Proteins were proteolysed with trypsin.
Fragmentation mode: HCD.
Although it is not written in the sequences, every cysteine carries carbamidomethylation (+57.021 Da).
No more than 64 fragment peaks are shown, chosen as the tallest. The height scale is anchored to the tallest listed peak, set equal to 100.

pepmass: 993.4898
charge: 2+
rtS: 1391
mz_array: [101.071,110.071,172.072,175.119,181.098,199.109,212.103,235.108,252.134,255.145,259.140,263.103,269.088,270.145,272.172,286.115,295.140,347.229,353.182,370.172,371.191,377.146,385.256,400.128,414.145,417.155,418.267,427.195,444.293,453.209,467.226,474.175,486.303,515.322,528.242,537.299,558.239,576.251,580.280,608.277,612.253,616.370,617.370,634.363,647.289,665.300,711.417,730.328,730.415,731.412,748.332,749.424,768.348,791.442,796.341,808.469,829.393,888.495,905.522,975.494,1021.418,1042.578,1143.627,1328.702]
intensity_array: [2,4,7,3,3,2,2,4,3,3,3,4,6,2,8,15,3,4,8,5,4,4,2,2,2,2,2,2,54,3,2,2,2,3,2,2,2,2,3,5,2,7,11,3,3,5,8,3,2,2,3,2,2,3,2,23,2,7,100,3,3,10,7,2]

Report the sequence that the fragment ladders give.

Precursor m/z = 993.4898, charge = 2+, neutral mass = 1984.965 Da.

The y ladder begins at 19.018 (water plus a proton) and is read from the C-terminus:
y1 175.119: +156.101 = R
y2 272.172: +97.053 = P
y3 385.256: +113.084 = L/I
y4 486.303: +101.047 = T
y6 711.417: +225.114 = a gap (could be P + Q, in either order)
y7 808.469: +97.052 = P
y8 905.522: +97.053 = P
y9 1042.578: +137.056 = H
y10 1143.627: +101.049 = T
y12 1328.702: +185.075 = a gap (could be A + N, or G + Q, in either order)
Between the last y ion and the whole peptide (MH+): 657.27 = a stretch that the mass alone does not identify

From the N-terminus, the b series, with one proton (1.007) as its origin:
b 172.072: +171.065 = a gap (could be G + N, in either order)
b 286.115: +114.043 = N
b 417.155: +131.040 = M
b 474.175: +57.020 = G

From b 474.175, y 1328.702 and the neutral mass: 184.10 = a gap (could be A + L/I, or P + S, in either order)

The steps fix {171.065}NMG{184.10}{185.075}THPP{225.114}TLPR, where a mass stands for residues that they leave open. L = Leu or Ile.

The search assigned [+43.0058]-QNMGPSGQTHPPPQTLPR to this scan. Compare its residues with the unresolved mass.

171.065 Da is [+43.0058]-Q, whose residues add up to 171.064.
184.10 Da is PS, whose residues add up to 184.085.
185.075 Da is GQ, whose residues add up to 185.080.
225.114 Da is PQ, whose residues add up to 225.111.
The whole peptide comes to 1984.954 Da, against 1984.965 measured.

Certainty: high
Ions assigned:
101.07: imm(Q)
110.07: imm(H)
172.07: b1
175.12: y1
255.15: y2-NH3
269.09: b2-NH3
272.17: y2
286.12: b2
370.17: int. PSGQ
385.26: y3
400.13: b3-NH3
417.16: b3
474.18: b4
486.30: y4
537.30: int. PPQTL
608.28: int. PSGQTH
711.42: y6
791.44: y7-NH3
808.47: y7
888.50: y8-NH3
905.52: y8
1042.58: y9
1143.63: y10
1328.70: y12